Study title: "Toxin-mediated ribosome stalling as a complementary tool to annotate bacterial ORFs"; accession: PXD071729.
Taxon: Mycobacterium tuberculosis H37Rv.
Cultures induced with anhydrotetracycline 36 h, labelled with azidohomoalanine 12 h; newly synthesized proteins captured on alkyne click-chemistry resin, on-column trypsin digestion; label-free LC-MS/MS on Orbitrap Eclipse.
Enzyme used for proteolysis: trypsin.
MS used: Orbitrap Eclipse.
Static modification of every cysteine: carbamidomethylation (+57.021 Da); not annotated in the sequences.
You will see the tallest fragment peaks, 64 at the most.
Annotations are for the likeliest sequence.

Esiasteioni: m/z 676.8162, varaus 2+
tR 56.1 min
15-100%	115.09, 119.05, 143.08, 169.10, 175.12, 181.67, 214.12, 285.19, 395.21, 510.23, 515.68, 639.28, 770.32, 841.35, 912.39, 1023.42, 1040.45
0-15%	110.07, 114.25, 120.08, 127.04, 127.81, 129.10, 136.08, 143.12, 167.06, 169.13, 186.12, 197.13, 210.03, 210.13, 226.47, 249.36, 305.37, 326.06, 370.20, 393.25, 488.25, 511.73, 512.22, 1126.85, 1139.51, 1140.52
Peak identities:
| m/z | ion |
|---|---|
| 175.12 | y1 |
| 395.21 | y3 |
| 510.23 | y4 |
| 639.28 | y5 |
| 770.32 | y6 |
| 841.35 | y7 |
| 912.39 | y8 |
| 1040.45 | y9 |
| 1139.51 | y10 |
| 143.08 | b2 |
| 214.12 | b3 |
| 1023.42 | y9-NH3 |
| 511.73 | y9-H2O²⁺ |
| 512.22 | y9-NH3²⁺ |
| 115.09 | a2 |
| 186.12 | a3 |
| 136.08 | imm. Y |
| 1140.52 | y10 iso1 |
Leading candidate: AAAVQAAMEDGYR
Probability: 99%
Calculated monoisotopic mass: 1351.6190 Da; Intensity explained: 67%; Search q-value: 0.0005; From protein: Probable multifunctional mycocerosic acid synthase membrane-associated Mas (mas, I6Y231); Location: 784-796; Species: Mycobacterium tuberculosis; Stretches of unproven order: G11-Y12